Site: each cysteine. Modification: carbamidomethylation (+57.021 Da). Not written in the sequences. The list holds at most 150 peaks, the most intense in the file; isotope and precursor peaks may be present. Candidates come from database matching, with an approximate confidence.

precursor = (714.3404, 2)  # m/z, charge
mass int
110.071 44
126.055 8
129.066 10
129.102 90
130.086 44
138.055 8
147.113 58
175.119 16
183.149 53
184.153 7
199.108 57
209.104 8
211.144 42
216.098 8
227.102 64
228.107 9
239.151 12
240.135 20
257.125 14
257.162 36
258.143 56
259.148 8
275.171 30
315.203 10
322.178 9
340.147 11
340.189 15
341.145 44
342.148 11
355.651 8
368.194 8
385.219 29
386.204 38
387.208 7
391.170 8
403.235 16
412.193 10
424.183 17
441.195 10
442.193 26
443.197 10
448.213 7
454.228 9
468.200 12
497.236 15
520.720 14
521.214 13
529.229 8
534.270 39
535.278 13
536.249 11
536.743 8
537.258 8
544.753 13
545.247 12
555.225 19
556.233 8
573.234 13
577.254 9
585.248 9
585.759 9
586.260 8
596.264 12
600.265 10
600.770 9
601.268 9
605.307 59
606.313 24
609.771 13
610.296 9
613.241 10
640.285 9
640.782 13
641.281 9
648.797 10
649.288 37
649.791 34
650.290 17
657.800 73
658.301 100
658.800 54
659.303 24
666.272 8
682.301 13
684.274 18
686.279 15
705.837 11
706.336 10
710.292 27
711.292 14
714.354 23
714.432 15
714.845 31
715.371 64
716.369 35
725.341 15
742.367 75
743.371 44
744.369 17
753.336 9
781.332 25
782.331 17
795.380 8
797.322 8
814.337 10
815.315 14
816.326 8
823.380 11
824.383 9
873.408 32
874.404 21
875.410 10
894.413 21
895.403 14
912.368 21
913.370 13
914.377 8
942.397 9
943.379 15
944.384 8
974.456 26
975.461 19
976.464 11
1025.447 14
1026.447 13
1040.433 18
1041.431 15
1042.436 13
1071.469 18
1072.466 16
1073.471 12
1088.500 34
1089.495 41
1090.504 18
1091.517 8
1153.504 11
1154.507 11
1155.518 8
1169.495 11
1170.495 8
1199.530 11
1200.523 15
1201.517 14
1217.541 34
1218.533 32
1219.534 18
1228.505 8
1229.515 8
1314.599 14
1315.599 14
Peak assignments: y1 +K 147.113, y2 +Q 275.171, y3 +Q 403.235, y4 +M 534.270, y5 +A 605.307, y6 +H 742.367, y7 +M 873.408, y8 +T 974.456, y9 +N 1088.500, y9++ 544.753, y10 +E 1217.541, y11 +P 1314.599, y11++ 657.800, b2 +LP 211.144, b3 +E 340.189, b4 +N 454.228, b7 +TMH 823.380, b7++ 412.193, b8 +A 894.413, b9 +M 1025.447, b10 +Q 1153.504, b10++ 577.254, y1-H2O 129.102, y1-NH3 130.086, y2-H2O 257.162, y2-NH3 258.143, y3-H2O 385.219, y3-NH3 386.204, y6-NH3 725.341, y9-NH3 1071.469, y10-H2O 1199.530, y10-NH3 1200.523, y10-H2O++ 600.265, y11-H2O++ 648.797, y11-NH3++ 649.288, b3-H2O 322.178, a2 183.149, a7 795.380, parent-NH3++ 705.837, internal-PE-CO 199.108, internal-HA 209.104, internal-NT 216.098, internal-PE 227.102, internal-QQ 257.125, internal-PEN 341.145, internal-TMHA 441.195, internal-PENT 442.193, internal-HAMQ 468.200, internal-PENTM 573.234, internal-PENTMH 710.292, immonium H 110.071, a2 M+1 184.153, internal-PE M+1 228.107, y2-NH3 M+1 259.148, internal-PEN M+1 342.148, y3-NH3 M+1 387.208, internal-PENT M+1 443.197, y4 M+1 535.278, y10-H2O++ M+1 600.770, y10-H2O++ M+2 601.268, y5 M+1 606.313, y11-NH3++ M+1 649.791, y11-NH3++ M+2 650.290, y11++ M+1 658.301, y11++ M+2 658.800, y11++ M+3 659.303, parent-NH3++ M+1 706.336, internal-PENTMH M+1 711.292, y6 M+1 743.371, y6 M+2 744.369, b7 M+1 824.383, y7 M+1 874.404, y7 M+2 875.410, y8 M+1 975.461, y8 M+2 976.464, b9 M+1 1026.447, y9-NH3 M+1 1072.466, y9-NH3 M+2 1073.471, y9 M+1 1089.495, y9 M+2 1090.504, y9 M+3 1091.517, b10 M+1 1154.507, b10 M+2 1155.518, y10-NH3 M+1 1201.517, y11 M+1 1315.599
ID: LPENTMHAMQQK [secure, 99%]
Chemical formula: C59H98N18O19S2
Precursor error: -2.4 ppm
Intensity explained: 70%
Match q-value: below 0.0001
Protein match: Actinin alpha 1 (ACTN1, A0A5F9D1F7)
Location: 425-436
Protein's organism: Oryctolagus cuniculus
Precursor neutral mass: 1426.666 Da
Residues whose order the peaks leave open: none

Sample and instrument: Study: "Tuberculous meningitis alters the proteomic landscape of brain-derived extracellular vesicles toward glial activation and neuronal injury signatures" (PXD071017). Sample species: Oryctolagus cuniculus. Conditions of this sample: material: brain-derived extracellular vesicles. Proteins were digested with trypsin. Acquisition instrument: Orbitrap Exploris 240.